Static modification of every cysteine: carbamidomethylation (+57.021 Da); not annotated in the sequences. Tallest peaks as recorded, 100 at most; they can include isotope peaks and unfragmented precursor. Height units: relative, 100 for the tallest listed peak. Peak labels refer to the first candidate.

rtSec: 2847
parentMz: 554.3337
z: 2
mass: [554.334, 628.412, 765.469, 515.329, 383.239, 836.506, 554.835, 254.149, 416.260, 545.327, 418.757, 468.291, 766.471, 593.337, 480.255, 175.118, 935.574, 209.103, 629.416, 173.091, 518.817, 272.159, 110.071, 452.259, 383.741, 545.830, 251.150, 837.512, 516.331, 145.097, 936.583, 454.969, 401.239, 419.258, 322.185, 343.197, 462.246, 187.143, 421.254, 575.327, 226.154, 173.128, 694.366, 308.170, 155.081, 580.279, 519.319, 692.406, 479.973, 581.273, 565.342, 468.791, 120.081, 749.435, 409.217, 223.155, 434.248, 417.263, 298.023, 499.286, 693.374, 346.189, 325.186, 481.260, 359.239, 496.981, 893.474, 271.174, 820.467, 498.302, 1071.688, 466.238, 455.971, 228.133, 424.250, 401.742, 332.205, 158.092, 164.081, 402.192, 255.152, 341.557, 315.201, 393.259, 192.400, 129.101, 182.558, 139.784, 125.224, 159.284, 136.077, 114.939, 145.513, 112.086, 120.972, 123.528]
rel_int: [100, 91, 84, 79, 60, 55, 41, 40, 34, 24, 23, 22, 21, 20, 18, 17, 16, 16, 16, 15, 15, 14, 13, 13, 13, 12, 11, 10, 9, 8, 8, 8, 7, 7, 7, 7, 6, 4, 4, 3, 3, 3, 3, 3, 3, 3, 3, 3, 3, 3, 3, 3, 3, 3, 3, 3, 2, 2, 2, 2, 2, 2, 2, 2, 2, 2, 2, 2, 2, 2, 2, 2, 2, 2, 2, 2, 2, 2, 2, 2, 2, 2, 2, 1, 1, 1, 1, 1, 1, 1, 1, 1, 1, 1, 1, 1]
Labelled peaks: 175.118 -> y1 | 359.239 -> y3 | 416.260 -> y4 | 515.329 -> y5 | 628.412 -> y6 | 765.469 -> y7 | 383.239 -> y7^2 | 836.506 -> y8 | 418.757 -> y8^2 | 935.574 -> y9 | 468.291 -> y9^2 | 518.817 -> y10^2 | 173.091 -> b2 | 272.159 -> b3 | 343.197 -> b4 | 480.255 -> b5 | 593.337 -> b6 | 692.406 -> b7 | 749.435 -> b8 | 820.467 -> b9 | 158.092 -> y1-NH3 | 271.174 -> y2-NH3 | 498.302 -> y5-NH3 | 155.081 -> b2-H2O | 254.149 -> b3-H2O | 325.186 -> b4-H2O | 462.246 -> b5-H2O | 575.327 -> b6-H2O | 145.097 -> a2 | 315.201 -> a4 | 452.259 -> a5 | 565.342 -> a6 | 545.327 -> precursor-H2O^2 | 554.334 -> precursor^2 | 209.103 -> int. AH | 223.155 -> int. HL-CO | 228.133 -> int. VGA | 251.150 -> int. HL | 308.170 -> int. VAH | 322.185 -> int. AHL | 409.217 -> int. TVAH | 421.254 -> int. VAHL | 110.071 -> H immonium | 112.086 -> R-NH3 immonium | 255.152 -> b3-H2O iso1 | 383.741 -> y7^2 iso1 | 417.263 -> y4 iso1 | 419.258 -> y8^2 iso1 | 468.791 -> y9^2 iso1 | 481.260 -> b5 iso1 | 516.331 -> y5 iso1 | 519.319 -> y10^2 iso1 | 545.830 -> precursor-H2O^2 iso1 | 554.835 -> precursor^2 iso1 | 629.416 -> y6 iso1 | 766.471 -> y7 iso1 | 837.512 -> y8 iso1 | 936.583 -> y9 iso1
Leading candidate: ATVAHLVGALR [secure, 99%]
Mods: none; Molecular formula: C49H86N16O13; Precursor mass error: -2.9 ppm; Protein: FAS-associated death domain protein (FADD, Q13158); Taxon: Homo sapiens; Neutral mass: 1106.653 Da

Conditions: The specimen is from Homo sapiens. Precursor fragmentation: HCD.